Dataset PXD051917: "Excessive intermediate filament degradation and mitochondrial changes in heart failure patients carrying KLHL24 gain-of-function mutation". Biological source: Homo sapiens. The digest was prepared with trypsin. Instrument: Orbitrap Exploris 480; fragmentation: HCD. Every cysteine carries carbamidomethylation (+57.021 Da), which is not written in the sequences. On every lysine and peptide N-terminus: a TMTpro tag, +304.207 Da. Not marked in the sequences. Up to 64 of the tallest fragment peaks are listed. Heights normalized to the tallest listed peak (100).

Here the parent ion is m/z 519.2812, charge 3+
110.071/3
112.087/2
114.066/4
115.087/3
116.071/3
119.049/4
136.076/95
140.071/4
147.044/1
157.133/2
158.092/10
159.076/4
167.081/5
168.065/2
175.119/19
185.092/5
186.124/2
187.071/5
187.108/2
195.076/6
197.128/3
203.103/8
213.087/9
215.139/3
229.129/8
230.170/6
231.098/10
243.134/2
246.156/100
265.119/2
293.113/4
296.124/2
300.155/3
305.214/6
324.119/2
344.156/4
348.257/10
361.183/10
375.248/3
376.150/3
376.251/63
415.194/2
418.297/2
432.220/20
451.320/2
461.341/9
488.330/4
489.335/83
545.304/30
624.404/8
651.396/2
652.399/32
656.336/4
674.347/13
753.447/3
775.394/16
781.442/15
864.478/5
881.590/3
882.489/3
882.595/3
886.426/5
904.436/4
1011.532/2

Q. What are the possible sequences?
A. ALYETELADAR (99%)

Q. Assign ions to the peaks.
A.
112.087,imm(R-NH3)
136.076,imm(Y)
158.092,y1-NH3
159.076,int AD-CO
175.119,y1
187.071,int AD
203.103,int ET-CO
213.087,int ET-H2O
215.139,int EL-CO
229.129,y2-NH3
231.098,int ET
243.134,int EL
246.156,y2
265.119,int YE-CO
293.113,int YE
300.155,int LAD
305.214,cleaved tag
344.156,y3-NH3
348.257,a1
361.183,y3
376.251,b1
415.194,y4-NH3
432.220,y4
461.341,a2
489.335,b2
545.304,y5
624.404,a3
652.399,b3
656.336,y6-H2O
674.347,y6
753.447,a4
775.394,y7
781.442,b4
864.478,b5-H2O
882.489,b5
886.426,y8-H2O
904.436,y8
1011.532,b6

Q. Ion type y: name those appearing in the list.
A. y1, y2, y3, y4, y5, y6, y7 and y8.

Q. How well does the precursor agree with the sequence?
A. Against the calculated m/z of 519.2811, the error is +0.2 ppm.

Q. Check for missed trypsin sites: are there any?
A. None were missed.